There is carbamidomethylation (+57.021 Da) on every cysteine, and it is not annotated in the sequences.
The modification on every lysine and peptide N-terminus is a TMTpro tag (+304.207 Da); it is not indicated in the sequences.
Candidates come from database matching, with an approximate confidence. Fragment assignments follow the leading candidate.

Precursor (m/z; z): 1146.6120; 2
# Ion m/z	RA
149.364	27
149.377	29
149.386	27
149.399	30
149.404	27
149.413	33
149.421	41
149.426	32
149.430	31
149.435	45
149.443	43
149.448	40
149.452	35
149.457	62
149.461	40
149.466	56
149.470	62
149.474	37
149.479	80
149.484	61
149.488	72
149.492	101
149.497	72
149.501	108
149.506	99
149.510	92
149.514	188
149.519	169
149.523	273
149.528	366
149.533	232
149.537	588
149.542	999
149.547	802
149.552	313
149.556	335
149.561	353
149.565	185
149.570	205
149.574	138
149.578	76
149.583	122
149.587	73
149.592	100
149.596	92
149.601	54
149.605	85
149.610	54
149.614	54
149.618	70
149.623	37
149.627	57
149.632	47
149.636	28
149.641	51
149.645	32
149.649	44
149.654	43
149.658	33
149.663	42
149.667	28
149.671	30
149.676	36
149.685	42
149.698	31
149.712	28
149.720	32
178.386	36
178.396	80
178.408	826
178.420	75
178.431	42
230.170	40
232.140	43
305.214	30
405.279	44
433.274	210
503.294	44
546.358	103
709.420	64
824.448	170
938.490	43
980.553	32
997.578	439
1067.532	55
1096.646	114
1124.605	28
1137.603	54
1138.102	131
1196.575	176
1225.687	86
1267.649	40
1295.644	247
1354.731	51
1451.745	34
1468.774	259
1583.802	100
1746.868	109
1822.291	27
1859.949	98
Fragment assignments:
| m/z | ion |
|---|---|
| 232.140 | y2 |
| 503.294 | y5 |
| 997.578 | y11 |
| 1096.646 | y12 |
| 1225.687 | y13 |
| 1354.731 | y14 |
| 1468.774 | y15 |
| 1583.802 | y16 |
| 1746.868 | y17 |
| 1859.949 | y18 |
| 433.274 | b1 |
| 546.358 | b2 |
| 709.420 | b3 |
| 824.448 | b4 |
| 938.490 | b5 |
| 1067.532 | b6 |
| 1196.575 | b7 |
| 1295.644 | b8 |
| 980.553 | y11-NH3 |
| 1451.745 | y15-NH3 |
| 405.279 | a1 |
| 1267.649 | a8 |
| 1137.603 | p-H2O++ |
| 1138.102 | p-NH3++ |
| 305.214 | cleaved tag |
Top candidate: QLYDNEEVPGGGIITGIGR
P(correct): 99%
Mods: only the fixed ones | Elemental formula: C94[13C]7H163N25[15N]2O33 | Intensity explained: 23% | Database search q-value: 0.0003 | Protein match: Methylcrotonoyl-CoA carboxylase beta chain, mitochondrial (MCCC2, Q9HCC0) | Protein positions: 107-125

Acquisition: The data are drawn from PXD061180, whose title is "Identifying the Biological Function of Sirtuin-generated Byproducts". Derived from Homo sapiens. Experimental condition: strain: HCT116; material: cell lysate; extract: soluble fraction after 48-58 °C heat gradient; multiplexed treatments: water control, O-acetyl-ADP-ribose, ADP-ribose, nicotinamide, NAD, AMP (1 mM each). Digestion of the proteins employed trypsin. Mass spectrometer Orbitrap Fusion Lumos, fragmentation HCD.